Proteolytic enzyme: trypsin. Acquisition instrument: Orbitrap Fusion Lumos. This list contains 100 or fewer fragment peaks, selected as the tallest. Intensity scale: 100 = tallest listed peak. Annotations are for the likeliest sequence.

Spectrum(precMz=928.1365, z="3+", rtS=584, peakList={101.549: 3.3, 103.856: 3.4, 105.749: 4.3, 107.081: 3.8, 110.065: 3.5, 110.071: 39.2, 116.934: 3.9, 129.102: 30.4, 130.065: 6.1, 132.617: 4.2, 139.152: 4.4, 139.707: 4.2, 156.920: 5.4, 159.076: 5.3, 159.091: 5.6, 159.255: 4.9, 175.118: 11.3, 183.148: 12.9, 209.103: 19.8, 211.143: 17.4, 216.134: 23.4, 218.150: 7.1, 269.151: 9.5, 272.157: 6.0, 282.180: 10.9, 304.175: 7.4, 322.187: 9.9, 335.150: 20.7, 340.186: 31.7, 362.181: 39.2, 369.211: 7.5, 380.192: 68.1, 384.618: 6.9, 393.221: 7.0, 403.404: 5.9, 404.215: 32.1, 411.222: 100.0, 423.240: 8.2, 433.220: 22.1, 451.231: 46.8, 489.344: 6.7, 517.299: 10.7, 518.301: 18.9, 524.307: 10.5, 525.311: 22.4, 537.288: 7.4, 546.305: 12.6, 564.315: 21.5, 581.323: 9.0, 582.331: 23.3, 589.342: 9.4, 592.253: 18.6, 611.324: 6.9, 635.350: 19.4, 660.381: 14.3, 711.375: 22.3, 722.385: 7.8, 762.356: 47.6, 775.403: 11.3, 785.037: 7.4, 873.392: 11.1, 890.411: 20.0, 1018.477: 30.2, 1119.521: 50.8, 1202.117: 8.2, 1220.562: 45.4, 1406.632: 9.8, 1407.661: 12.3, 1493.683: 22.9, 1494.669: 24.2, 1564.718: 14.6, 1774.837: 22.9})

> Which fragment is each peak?
immonium H (110.071), int AS (159.076), immonium W (159.091), y1 (175.118), int PL-28 (183.148), int HA (209.103), int PL (211.143), int SK (216.134), int PLA (282.180), int IHA (322.187), y2 (335.150), b3-18 (362.181), int PLAS (369.211), b3 (380.192), b4-18 (433.220), b4 (451.231), b5-18 (546.305), b5 (564.315), y4 (592.253), b6 (635.350), b7 (722.385), y6 (762.356), b8-18 (775.403), y7-17 (873.392), y7 (890.411), y8 (1018.477), y9 (1119.521), y22^2 (1202.117), y10 (1220.562), y11 (1406.632), y12 (1493.683), y13 (1564.718), y15 (1774.837)

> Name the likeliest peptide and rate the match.
EIHALASASKPLASWTTQQGIQEC[+57.0215]R (prob. 99%)

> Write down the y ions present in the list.
y1, y2, y4, y6, y7, y8, y9, y10, y11, y12, y13, y15 and y22.

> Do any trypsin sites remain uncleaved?
Zero.